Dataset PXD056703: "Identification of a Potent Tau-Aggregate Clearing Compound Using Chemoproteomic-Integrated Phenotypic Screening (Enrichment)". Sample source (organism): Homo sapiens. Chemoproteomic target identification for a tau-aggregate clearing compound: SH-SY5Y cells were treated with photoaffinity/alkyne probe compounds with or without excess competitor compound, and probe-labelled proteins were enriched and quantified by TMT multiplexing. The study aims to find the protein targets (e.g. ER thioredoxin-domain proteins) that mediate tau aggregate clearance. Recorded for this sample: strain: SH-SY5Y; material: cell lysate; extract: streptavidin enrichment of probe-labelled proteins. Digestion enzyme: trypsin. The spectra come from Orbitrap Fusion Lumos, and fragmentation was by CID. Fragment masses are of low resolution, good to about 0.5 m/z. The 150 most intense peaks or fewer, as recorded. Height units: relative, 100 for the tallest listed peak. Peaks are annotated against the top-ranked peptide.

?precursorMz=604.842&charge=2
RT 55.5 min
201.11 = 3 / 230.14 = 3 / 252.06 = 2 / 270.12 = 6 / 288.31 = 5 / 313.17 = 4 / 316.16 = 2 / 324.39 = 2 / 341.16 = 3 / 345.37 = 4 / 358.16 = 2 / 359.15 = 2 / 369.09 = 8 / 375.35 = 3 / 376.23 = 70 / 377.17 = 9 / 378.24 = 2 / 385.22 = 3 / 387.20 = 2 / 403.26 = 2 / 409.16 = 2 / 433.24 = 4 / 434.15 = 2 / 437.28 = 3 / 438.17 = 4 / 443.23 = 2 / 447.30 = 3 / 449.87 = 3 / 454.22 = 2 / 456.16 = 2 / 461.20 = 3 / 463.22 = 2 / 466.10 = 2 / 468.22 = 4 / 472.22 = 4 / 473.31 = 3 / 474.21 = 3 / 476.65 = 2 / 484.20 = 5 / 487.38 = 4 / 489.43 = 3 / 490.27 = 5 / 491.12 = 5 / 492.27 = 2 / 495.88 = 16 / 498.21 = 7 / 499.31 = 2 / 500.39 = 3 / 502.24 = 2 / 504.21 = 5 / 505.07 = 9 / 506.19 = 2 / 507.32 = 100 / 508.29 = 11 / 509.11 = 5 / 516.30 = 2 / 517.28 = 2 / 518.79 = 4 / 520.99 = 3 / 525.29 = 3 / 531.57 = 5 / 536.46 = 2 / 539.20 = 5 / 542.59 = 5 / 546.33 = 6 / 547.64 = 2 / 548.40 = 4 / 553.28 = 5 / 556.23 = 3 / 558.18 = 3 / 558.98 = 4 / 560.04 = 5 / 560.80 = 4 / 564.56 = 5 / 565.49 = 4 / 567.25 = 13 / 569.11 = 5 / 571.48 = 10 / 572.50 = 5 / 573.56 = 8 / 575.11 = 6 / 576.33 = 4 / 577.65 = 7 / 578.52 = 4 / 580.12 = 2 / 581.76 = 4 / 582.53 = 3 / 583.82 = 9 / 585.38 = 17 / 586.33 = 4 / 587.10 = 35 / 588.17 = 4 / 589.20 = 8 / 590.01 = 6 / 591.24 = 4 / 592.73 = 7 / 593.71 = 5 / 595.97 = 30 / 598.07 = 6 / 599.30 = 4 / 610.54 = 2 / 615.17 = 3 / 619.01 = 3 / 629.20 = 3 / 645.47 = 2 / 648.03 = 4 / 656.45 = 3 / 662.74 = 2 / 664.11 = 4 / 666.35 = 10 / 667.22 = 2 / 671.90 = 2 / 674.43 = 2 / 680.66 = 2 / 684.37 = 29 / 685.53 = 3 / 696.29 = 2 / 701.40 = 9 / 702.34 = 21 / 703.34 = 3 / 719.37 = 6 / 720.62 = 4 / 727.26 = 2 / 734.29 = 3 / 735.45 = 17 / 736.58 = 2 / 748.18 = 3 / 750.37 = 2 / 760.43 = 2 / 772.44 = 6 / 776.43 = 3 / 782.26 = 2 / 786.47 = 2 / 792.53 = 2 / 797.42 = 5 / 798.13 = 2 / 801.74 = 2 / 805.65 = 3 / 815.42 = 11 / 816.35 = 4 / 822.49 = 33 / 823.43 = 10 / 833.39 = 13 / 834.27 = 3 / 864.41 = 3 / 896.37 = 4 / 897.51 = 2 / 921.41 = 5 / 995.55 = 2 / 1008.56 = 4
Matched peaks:
mz,ion
507.32,y2
376.23,y1
822.49,y5
595.97,p-18^2
684.37,b7-18
702.34,b7
585.38,b6-18
735.45,y4
495.88,y7-18^2
833.39,b8
815.42,b8-18
508.29,y2 iso1
823.43,y5 iso1
505.07,y7^2
377.17,y1 iso1
270.12,b3-18
1008.56,y7
816.35,b8-18 iso1
586.33,b6-18 iso1
703.34,b7 iso1
201.11,b2
834.27,b8 iso1
685.53,b7-18 iso1
387.20,b4
736.58,y4 iso1
Assignment: ISSVSEVMK(tmt), high
Calculated mass: 1207.6685 Da; Bond coverage: 5 of 8; Source protein: MICOS complex subunit MIC60 (IMMT, Q16891); Residues: 111-119; Protein's organism: Homo sapiens